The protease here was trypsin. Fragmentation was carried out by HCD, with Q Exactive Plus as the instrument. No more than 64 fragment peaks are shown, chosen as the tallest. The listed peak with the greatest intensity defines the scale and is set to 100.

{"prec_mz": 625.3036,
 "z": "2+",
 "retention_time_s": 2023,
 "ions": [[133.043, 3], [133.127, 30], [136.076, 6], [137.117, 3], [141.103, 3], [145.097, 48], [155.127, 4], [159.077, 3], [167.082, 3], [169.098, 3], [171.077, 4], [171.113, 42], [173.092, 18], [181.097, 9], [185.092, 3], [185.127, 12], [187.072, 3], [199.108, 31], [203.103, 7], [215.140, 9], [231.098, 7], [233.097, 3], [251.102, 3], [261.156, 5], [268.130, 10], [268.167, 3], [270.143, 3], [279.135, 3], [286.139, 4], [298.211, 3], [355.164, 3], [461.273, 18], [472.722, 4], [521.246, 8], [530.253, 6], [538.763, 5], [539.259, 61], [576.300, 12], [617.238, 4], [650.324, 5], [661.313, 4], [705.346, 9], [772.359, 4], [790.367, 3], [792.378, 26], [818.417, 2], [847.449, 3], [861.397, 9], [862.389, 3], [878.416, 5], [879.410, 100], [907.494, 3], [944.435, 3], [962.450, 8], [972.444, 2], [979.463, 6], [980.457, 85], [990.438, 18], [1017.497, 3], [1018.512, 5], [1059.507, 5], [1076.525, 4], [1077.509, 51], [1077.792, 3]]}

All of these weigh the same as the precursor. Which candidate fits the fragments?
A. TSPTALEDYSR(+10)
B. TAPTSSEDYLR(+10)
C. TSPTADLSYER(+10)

Which one? B, TAPTSSEDYLR(+10). Series b and y, matched ions: 3 for A, 12 for B and 3 for C.

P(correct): 0.99
Annotation:
| m/z | ion |
|---|---|
| 136.076 | imm Y |
| 141.103 | int AP-CO |
| 145.097 | a2 |
| 169.098 | int AP |
| 171.113 | int PT-CO |
| 173.092 | b2 |
| 181.097 | int PT-H2O |
| 185.127 | y1 |
| 199.108 | int PT |
| 268.130 | int PTS-H2O |
| 270.143 | b3 |
| 286.139 | int PTS |
| 298.211 | y2 |
| 461.273 | y3 |
| 530.253 | y9-H2O^2 |
| 539.259 | y9^2 |
| 576.300 | y4 |
| 617.238 | int PTSSED |
| 705.346 | y5 |
| 792.378 | y6 |
| 861.397 | y7-H2O |
| 862.389 | y7-NH3 |
| 879.410 | y7 |
| 962.450 | y8-H2O |
| 980.457 | y8 |
| 1059.507 | y9-H2O |
| 1077.509 | y9 |